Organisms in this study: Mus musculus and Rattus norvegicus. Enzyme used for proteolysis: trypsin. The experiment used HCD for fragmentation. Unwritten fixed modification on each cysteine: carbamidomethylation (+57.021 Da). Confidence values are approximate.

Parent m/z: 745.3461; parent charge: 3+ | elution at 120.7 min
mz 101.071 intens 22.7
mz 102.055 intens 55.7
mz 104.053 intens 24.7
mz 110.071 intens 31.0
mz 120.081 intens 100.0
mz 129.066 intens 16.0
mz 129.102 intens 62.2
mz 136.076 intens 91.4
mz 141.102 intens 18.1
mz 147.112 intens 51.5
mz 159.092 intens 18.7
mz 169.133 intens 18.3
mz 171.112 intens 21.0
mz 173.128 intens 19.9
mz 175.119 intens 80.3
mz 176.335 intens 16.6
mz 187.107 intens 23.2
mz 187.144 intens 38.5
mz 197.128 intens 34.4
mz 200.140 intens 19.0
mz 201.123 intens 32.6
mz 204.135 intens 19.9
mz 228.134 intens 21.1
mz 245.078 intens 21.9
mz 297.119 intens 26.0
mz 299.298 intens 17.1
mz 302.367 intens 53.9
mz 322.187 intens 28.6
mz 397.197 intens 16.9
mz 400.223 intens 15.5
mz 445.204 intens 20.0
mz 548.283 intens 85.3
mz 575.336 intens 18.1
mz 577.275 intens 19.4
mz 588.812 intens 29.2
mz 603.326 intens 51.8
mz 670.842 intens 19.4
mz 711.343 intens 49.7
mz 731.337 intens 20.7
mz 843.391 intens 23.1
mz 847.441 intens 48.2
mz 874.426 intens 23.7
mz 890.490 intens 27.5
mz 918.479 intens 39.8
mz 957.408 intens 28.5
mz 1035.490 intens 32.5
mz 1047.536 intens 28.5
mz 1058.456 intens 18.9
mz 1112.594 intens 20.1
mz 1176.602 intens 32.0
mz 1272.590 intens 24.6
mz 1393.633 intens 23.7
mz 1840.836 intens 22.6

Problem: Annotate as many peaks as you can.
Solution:
175.119,y1
322.187,y2
548.283,y4
711.343,y5
957.408,y7
1058.456,y8
603.326,b5
847.441,b7
918.479,b8
1047.536,b9
575.336,a5
890.490,a8
445.204,internal PFAE
102.055,imm(E)
104.053,imm(M)
120.081,imm(F)
136.076,imm(Y)

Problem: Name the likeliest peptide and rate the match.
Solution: RIEGFPFAEETDMYPEFR (prob. 0.99)